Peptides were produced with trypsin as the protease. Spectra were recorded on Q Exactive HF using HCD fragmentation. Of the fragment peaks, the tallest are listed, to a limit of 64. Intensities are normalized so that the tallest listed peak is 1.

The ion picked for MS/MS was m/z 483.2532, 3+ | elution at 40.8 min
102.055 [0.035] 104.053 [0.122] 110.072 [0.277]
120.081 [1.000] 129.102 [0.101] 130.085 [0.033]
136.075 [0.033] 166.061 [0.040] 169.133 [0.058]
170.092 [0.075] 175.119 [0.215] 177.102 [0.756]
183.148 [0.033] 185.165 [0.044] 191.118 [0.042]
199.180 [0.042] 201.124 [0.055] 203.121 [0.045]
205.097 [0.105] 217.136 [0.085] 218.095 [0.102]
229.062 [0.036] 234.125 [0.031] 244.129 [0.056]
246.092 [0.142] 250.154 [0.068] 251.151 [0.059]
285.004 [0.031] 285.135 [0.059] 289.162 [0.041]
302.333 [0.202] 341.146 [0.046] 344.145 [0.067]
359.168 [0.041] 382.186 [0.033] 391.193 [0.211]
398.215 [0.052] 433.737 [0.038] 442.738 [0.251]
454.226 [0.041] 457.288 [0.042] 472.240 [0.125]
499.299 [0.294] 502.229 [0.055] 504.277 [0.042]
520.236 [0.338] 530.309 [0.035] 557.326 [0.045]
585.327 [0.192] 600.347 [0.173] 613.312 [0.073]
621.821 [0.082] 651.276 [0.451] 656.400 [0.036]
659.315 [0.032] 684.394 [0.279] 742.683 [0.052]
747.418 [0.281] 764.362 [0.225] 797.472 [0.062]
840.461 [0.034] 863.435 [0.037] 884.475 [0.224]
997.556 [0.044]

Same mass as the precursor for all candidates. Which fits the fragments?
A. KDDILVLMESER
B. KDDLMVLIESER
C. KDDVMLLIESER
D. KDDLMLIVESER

Option A. Matched b and y ion counts: 11 for A, 5 for B, 4 for C and 5 for D.

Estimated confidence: 99%
Annotation: y5 651.276, y4 520.236, b6 684.394, y6 764.362, y1 175.119, y3 391.193, b5 585.327, b4 472.240, immonium M 104.053, internal-DDI 344.145, b7 797.472, b2 244.129, y4-H2O 502.229, b3-H2O 341.146, a5 557.326, internal-LVLM 457.288, b4-H2O 454.226, y7 863.435, a6 656.400, immonium E 102.055